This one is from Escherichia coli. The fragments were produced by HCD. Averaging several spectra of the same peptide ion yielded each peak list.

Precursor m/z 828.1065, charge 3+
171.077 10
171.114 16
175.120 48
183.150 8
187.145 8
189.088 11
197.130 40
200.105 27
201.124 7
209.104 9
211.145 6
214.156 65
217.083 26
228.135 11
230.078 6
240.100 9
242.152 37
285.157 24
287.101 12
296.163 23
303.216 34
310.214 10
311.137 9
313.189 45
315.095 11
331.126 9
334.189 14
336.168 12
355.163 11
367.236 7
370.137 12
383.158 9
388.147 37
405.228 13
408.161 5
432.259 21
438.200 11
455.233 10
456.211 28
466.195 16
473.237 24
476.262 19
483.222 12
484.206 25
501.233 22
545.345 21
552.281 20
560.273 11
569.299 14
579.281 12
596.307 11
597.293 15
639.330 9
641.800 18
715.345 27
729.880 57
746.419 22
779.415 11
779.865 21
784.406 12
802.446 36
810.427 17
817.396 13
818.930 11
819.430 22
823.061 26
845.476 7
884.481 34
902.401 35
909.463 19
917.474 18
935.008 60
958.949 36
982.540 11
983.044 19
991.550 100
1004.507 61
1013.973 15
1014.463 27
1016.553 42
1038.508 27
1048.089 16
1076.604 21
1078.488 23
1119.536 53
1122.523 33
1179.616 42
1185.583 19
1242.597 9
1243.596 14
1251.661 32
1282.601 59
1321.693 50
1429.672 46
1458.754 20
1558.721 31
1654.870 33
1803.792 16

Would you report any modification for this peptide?
No reportable modification.

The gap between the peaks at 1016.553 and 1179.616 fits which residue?
Spacing 163.063 -> tyrosine (Y), residue mass 163.063.

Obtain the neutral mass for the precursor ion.
Result 2481.298 Da; calc: (m/z − 1.00728) × 3.

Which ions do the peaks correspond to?
* 175.120 = y_1
* 303.216 = y_2
* 545.345 = y_4
* 746.419 = y_6
* 1016.553 = y_9
* 1179.616 = y_10
* 1321.693 = y_12
* 1458.754 = y_13
* 729.880 = y_13++
* 779.415 = y_14++
* 1654.870 = y_15
* 884.481 = y_16++
* 935.008 = y_17++
* 991.550 = y_18++
* 1048.089 = y_19++
* 1076.604 = y_20++
* 217.083 = b_2
* 331.126 = b_3
* 388.147 = b_4
* 501.233 = b_5
* 819.430 = b_16++
* 818.930 = y_15-H2O++
* 982.540 = y_18-H2O++
* 983.044 = y_18-NH3++
* 370.137 = b_4-H2O
* 483.222 = b_5-H2O
* 484.206 = b_5-NH3
* 596.307 = b_6-H2O
* 597.293 = b_6-NH3
* 189.088 = a_2
* 473.237 = a_5
* 171.114 = GL internal
* 183.150 = IP-CO internal
* 197.130 = PV internal
* 209.104 = HA internal
* 211.145 = IP internal
* 230.078 = DN internal
* 285.157 = NGL internal
* 287.101 = DNG internal
* 310.214 = IPV internal
* 334.189 = PVH internal
* 405.228 = PVHA internal
* 476.262 = PVHAA internal
* 639.330 = PVHAAY internal

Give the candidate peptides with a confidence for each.
TDNGLLTIPVHAAYGNVSNEIKR
Reliability: almost certain

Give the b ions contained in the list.
b2, b3, b4, b5 and b16.

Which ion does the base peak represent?
The peak at m/z 991.550 comes from y_18++, that is, the last 18 residues (LTIPVHAAYGNVSNEIKR), charge 2+.

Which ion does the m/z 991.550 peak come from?
Peak m/z 991.550 -> y_18++: the last 18 residues (LTIPVHAAYGNVSNEIKR), charge 2+.